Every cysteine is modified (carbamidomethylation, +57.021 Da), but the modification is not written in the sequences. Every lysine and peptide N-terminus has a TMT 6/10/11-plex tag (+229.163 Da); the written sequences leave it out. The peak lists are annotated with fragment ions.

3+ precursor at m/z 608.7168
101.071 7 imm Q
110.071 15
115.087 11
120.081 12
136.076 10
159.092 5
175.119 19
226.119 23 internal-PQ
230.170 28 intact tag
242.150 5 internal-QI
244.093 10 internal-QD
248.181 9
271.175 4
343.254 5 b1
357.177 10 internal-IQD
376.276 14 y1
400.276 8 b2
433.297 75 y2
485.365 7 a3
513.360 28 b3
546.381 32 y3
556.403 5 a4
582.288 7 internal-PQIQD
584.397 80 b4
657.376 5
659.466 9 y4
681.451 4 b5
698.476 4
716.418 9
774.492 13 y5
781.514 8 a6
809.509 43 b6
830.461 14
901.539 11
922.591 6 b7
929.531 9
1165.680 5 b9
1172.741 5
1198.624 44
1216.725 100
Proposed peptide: LGIAPQIQDLLGK
How sure: 99%
Error: -0.0 ppm
Bonds covered: 12 of 12
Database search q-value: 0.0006
Species: Homo sapiens
Observed mass: 1823.129 Da

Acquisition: organism=Homo sapiens. Protein cleavage by trypsin. Spectra were acquired on Q Exactive HF-X. Charge deconvolution was applied to those fragments whose charge was readable.